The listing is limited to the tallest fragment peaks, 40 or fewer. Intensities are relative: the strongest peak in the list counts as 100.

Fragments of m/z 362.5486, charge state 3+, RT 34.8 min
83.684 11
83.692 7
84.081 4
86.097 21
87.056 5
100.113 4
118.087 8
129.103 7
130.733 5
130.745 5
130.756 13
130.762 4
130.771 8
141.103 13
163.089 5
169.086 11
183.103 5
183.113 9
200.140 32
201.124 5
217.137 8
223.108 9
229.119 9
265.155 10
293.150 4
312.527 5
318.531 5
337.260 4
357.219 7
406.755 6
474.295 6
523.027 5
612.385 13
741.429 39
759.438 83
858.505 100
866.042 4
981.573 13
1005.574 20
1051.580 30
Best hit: NIVERVKEV (confidence 99%)
Formula: C47H84N14O15
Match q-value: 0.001
Species: Homo sapiens
Observed mass: 1084.624 Da
Peak identities:
imm(K-NH3): 84.081
imm(L/I): 86.097
a1: 87.056
y1: 118.087
a2: 200.140
y2-H2O: 229.119
y3-H2O: 357.219
y4: 474.295
y5-H2O: 612.385
y6-H2O: 741.429
y6: 759.438
y7: 858.505

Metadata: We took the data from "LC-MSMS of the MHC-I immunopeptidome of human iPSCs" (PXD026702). The sample comes from Homo sapiens. The sample: strain: hiPSC22; material: cells; treatment: interferon gamma; dose: 40 ng/mL; time: 72 hours; extract: MHC class I immunoprecipitation (W6/32). These are peptides measured without any protease digest. Which instrument? Q Exactive HF.